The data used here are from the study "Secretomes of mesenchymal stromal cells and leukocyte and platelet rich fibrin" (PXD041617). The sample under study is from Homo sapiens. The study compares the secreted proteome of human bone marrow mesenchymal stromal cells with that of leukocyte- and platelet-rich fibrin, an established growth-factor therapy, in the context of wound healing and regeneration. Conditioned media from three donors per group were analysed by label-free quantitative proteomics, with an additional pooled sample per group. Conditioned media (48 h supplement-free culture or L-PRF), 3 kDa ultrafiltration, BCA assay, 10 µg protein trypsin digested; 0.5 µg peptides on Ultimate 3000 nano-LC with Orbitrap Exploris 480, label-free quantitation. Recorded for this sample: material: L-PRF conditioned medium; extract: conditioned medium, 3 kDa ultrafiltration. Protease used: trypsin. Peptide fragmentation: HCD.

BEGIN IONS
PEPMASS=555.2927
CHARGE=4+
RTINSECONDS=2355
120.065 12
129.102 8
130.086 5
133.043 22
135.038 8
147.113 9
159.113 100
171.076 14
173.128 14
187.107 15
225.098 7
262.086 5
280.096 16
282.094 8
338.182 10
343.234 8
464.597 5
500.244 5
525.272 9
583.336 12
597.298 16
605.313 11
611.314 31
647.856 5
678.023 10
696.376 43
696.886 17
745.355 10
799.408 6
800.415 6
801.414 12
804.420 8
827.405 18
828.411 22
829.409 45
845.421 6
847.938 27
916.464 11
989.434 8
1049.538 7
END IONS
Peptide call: SVTVHSSEPEVRIPENNPVK
Posterior probability: 90%
Modified residues: none
Molecular formula: C95H156N28O33
Error: +1.2 ppm
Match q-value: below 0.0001
Protein: Junctional adhesion molecule A (F11R, Q9Y624)
Organism: Homo sapiens
Observed mass: 2217.142 Da
Termini: one end was not made by the enzyme
Fragment annotation:
129.102  y_1-18
130.086  y_1-17
147.113  y_1
159.113  a_2
187.107  b_2
225.098  internal HS
338.182  internal TVH
343.234  y_3
464.597  y_12^3
583.336  y_10^2
611.314  b_6
647.856  y_11^2
678.023  y_18^3
696.376  y_12^2
804.420  y_14^2
847.938  y_15^2
916.464  y_16^2